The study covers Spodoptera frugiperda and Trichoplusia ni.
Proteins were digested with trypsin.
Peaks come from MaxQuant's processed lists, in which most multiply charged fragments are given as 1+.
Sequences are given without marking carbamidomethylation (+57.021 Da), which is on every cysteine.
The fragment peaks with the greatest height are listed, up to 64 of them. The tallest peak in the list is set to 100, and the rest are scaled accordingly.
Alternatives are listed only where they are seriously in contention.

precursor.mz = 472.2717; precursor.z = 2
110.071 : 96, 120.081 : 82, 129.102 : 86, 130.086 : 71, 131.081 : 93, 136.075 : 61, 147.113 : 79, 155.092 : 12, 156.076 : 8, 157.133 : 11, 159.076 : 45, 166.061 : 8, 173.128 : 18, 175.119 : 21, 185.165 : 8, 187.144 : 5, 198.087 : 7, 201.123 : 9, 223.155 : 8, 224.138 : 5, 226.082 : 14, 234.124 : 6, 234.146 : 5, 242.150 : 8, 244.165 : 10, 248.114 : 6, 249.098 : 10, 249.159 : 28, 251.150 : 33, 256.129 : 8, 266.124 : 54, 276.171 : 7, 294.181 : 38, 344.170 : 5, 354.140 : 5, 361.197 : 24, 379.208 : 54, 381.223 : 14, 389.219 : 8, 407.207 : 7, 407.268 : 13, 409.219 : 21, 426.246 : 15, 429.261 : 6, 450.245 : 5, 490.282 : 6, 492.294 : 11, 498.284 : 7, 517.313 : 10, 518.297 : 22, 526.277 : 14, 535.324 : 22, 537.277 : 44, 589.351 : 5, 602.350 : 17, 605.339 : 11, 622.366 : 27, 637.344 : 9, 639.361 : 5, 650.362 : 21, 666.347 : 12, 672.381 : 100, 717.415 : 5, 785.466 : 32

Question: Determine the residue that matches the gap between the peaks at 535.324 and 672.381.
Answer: The separation is 137.057, consistent with histidine (H) at residue mass 137.059.

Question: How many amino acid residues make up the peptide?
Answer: The peptide is 8 residues long.

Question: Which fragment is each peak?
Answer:
110.071	imm(H)
120.081	imm(F)
129.102	y_1-H2O
130.086	y_1-NH3
131.081	a_2
147.113	y_1
159.076	b_2
223.155	internal-LH-CO
242.150	internal-QL
244.165	a_3
251.150	internal-LH
266.124	internal-HQ
276.171	y_2-H2O
294.181	y_2
379.208	internal-LHQ
381.223	a_4
389.219	internal-QLF
407.268	y_3
409.219	b_4
450.245	internal-ALHQ
492.294	internal-LHQL
517.313	y_4-H2O
518.297	y_4-NH3
526.277	internal-HQLF
535.324	y_4
537.277	b_5
622.366	a_6
650.362	b_6
672.381	y_5
785.466	y_6

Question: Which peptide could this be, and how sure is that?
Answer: SALHQLFK
Confidence in the match: 99%